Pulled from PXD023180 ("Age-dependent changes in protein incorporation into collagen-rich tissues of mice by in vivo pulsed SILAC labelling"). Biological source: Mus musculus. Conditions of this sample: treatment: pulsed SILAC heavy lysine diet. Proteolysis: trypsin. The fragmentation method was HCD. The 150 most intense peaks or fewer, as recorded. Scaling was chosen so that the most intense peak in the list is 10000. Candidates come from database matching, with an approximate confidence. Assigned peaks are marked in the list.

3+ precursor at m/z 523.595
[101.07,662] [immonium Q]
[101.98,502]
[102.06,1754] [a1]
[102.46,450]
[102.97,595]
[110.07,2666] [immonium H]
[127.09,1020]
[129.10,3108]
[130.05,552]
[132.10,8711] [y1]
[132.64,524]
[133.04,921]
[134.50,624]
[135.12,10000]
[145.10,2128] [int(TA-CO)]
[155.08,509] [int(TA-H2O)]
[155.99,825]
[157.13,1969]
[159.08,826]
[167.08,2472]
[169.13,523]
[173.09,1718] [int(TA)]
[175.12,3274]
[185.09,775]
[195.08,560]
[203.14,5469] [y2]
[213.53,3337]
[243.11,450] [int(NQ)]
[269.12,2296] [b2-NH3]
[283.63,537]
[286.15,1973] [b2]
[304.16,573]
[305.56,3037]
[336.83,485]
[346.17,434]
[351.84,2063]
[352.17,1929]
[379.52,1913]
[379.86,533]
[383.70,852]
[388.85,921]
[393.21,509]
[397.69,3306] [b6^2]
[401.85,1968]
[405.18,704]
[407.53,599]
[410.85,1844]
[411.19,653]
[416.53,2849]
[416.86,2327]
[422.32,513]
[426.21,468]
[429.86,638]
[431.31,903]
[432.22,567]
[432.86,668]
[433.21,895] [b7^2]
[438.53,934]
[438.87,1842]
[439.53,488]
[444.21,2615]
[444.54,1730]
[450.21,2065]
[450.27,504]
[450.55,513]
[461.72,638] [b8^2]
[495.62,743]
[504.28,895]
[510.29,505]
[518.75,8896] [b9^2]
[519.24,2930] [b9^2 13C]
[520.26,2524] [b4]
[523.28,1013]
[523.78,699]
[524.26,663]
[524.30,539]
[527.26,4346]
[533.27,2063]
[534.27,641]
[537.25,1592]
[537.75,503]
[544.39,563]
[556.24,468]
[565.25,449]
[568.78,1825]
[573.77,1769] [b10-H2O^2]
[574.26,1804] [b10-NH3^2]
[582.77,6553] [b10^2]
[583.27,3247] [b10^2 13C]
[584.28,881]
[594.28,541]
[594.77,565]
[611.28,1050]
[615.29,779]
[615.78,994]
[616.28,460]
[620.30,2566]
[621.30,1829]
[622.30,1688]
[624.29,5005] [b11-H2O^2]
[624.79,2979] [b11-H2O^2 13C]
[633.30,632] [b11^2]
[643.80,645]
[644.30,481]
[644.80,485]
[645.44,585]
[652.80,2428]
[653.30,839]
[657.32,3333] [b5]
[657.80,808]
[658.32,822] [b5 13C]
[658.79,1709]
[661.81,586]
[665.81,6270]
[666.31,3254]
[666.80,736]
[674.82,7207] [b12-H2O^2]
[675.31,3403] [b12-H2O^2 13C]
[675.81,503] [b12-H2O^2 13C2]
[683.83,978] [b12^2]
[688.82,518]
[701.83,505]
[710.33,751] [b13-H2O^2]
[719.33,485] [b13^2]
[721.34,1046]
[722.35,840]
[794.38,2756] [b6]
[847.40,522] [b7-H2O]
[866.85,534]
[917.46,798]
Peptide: ERPHHHAGNQTTAL (very strong, 99%)
Molecular formula: C65H101N25O21
Theoretical neutral mass: 1567.7604 Da
Matched intensity: 42%
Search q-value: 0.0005
Protein: Nebulin (Neb, A0A571BF58)
Species: Mus musculus
Peptide ends: one end was not made by the enzyme